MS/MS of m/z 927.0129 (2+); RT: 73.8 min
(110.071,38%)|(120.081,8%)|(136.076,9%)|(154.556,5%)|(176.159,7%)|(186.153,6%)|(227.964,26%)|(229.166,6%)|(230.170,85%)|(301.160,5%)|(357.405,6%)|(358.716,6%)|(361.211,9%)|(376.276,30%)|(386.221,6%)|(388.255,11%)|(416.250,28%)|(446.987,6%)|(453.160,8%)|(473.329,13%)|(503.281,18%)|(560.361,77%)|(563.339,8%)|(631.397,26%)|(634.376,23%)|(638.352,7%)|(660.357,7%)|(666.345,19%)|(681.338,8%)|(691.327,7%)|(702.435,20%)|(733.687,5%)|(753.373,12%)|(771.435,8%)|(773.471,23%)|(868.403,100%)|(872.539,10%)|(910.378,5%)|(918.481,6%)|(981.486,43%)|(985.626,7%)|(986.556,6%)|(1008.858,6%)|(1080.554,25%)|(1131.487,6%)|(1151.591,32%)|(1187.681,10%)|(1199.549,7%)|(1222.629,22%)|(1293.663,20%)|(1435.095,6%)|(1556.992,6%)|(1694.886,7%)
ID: [+229.1629]-WSYSDIVAAAPSK[+229.1629], probability 0.99
Modifications: a TMT 6/10/11-plex tag on the N-terminus and a TMT 6/10/11-plex tag on K13; Chemical formula: C80[13C]8H135N17[15N]2O24; Theoretical neutral mass: 1852.0136 Da; Mass error: -1.3 ppm; Matched intensity: 71%; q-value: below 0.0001; Measured neutral mass: 1852.011 Da; Order not fixed by the main ion series: P11-S12
Labelled peaks: 136.076 is Y immonium | 230.170 is cleaved tag | 376.276 is y1 | 388.255 is a1 | 416.250 is b1 | 453.160 is int. SYSD | 503.281 is b2 | 560.361 is y3 | 631.397 is y4 | 638.352 is a3 | 666.345 is b3 | 702.435 is y5 | 753.373 is b4 | 773.471 is y6 | 868.403 is b5 | 872.539 is y7 | 981.486 is b6 | 985.626 is y8 | 1080.554 is b7 | 1151.591 is b8 | 1187.681 is y10 | 1222.629 is b9 | 1293.663 is b10

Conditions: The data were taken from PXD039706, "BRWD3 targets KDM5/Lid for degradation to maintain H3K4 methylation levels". The specimen is from Drosophila melanogaster. Sample conditions: material: embryos; time: 18-24 h after egg laying; extract: anti-HA immunoprecipitation; mixed conditions: BRWD3-HA IP and Oregon-R control IP, 3 replicates each. The digesting enzyme was trypsin. Instrument used: Orbitrap Fusion. Fragmentation used: HCD.